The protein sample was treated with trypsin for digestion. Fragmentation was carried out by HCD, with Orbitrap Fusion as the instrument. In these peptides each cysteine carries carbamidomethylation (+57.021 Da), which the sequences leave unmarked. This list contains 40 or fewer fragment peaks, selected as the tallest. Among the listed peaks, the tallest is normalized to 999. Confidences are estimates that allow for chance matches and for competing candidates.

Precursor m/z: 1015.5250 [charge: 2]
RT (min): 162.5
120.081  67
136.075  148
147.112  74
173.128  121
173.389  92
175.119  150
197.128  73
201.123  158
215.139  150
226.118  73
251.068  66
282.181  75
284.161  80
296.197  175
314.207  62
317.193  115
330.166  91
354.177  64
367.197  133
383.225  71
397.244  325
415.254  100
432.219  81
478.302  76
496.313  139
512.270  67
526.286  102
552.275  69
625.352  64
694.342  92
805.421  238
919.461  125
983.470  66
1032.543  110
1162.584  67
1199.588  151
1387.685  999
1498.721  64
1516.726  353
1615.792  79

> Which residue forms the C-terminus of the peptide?
The residue is arginine (R).

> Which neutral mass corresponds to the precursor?
That works out to 2029.035 Da: (m/z − 1.00728) × 2.

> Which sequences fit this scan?
LTVTVEPEELNPYLDAAR
Confidence in the match: 99%

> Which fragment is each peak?
136.075: imm Y
173.128: internal TV-CO
175.119: y1
197.128: b2-H2O
201.123: internal TV
215.139: b2
296.197: b3-H2O
314.207: b3
317.193: y3
330.166: internal TVE
397.244: b4-H2O
415.254: b4
432.219: y4
496.313: b5-H2O
625.352: b6-H2O
694.342: y12^2+
805.421: y7
919.461: y8
1032.543: y9
1387.685: y12
1498.721: y13-H2O
1516.726: y13
1615.792: y14